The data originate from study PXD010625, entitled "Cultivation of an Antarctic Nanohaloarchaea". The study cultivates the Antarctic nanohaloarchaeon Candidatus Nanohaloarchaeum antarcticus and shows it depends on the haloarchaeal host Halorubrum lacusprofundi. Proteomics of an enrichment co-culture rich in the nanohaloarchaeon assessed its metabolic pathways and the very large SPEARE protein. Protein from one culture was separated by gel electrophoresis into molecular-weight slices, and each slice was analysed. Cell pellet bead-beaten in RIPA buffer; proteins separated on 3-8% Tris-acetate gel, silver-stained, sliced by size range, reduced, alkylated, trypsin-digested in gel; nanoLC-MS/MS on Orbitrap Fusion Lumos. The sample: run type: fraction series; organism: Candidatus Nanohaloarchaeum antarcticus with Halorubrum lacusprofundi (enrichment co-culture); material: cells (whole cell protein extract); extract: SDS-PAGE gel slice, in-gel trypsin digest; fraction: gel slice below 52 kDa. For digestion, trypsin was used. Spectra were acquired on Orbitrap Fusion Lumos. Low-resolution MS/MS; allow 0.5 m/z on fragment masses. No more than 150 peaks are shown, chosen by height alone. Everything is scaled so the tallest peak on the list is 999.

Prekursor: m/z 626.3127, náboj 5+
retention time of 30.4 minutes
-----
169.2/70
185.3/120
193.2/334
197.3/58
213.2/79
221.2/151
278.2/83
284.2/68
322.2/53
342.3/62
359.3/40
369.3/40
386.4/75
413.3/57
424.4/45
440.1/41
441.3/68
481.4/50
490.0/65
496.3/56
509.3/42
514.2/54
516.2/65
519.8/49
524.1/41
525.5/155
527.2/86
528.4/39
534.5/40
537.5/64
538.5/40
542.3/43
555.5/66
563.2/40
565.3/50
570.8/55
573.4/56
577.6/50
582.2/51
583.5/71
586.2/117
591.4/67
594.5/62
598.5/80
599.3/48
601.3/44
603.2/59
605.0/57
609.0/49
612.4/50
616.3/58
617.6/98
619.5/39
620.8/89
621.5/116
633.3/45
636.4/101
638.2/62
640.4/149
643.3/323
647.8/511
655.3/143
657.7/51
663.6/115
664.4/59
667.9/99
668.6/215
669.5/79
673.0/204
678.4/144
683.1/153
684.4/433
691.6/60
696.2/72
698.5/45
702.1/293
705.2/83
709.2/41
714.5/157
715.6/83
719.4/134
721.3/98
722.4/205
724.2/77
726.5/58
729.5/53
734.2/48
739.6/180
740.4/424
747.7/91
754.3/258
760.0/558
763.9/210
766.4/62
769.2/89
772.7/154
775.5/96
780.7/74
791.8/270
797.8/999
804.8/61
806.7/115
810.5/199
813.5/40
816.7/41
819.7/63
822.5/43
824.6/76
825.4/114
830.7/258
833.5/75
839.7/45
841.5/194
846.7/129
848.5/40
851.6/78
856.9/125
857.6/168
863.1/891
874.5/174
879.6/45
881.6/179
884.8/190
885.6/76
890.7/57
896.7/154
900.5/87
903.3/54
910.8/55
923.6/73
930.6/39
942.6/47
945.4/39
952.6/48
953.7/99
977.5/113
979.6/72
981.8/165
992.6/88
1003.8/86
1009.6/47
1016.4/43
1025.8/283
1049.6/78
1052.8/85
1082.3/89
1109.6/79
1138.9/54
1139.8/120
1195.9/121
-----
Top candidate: GYGYTPVLNLSGHGVERYDAHTGPTVPNR (high, 99%)
Modified residues: none | Chemical formula: C138H207N41O43 | Theoretical neutral mass: 3126.5271 Da | Intensity explained: 35% | Bond coverage: 15 of 28 | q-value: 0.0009 | Measured neutral mass: 3126.527 Da
Interpreted peaks:
797.8 y22 3+
863.1 y24 3+
760.0 y21 3+
684.4 y19 3+
740.4 y7
193.2 a2
1025.8 y19 2+
830.7 y23 3+
841.5 y8
884.8 y16 2+
525.5 y10 2+
896.7 y25 3+
221.2 b2 or b4 2+
856.9 y15 2+ or y24-H2O 3+
1195.9 y22 2+
586.2 y5
953.7 y17 2+
1082.3 y20 2+
278.2 b3
1049.6 y10
851.6 b8
386.4 y3
441.3 b4
542.3 b5